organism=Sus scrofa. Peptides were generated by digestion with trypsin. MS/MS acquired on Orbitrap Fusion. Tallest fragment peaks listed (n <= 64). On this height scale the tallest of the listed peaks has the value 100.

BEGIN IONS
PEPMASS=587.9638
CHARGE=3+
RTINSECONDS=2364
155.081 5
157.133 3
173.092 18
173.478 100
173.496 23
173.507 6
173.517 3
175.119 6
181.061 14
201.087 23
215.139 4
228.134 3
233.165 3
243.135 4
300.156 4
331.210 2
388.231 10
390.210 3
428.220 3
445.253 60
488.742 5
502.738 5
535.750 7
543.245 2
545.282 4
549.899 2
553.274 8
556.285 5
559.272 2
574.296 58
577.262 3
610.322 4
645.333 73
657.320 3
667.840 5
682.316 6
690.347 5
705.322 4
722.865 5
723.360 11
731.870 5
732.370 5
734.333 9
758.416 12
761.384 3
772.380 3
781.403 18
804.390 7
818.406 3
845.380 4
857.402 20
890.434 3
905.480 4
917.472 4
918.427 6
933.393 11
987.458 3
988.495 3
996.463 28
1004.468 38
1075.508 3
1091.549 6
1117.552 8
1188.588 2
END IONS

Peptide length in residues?
A total of 17 residues.

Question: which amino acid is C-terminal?
R, that is, arginine.

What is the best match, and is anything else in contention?
AEVQDKGEFLAEGGGVR
Estimated confidence: 0.99

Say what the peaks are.
y7+: 645.333
y5+: 445.253
y6+: 574.296
b9+: 1004.468
b2+: 201.087
b8+: 857.402
a2+: 173.092
y15++: 781.403
y8+: 758.416
y14-NH3++: 723.360
y4+: 388.231
b10+: 1117.552
y1+: 175.119
y11+: 1091.549
y14-H2O++: 722.865
y14++ isotope: 732.370
y6-H2O+: 556.285
y14++: 731.870
b9++: 502.738
y13++: 667.840
y9+: 905.480
b3+: 300.156
y12++: 610.322
internal VQ: 228.134
b11+: 1188.588
y3+: 331.210
b5+: 543.245
Probable second peptide in the scan: FAQHGTFEYEYSQR, 3+, precursor 588.27. Ions: y3+ 390.210, y4+ 553.274, y5+ 682.316, y6+ 845.380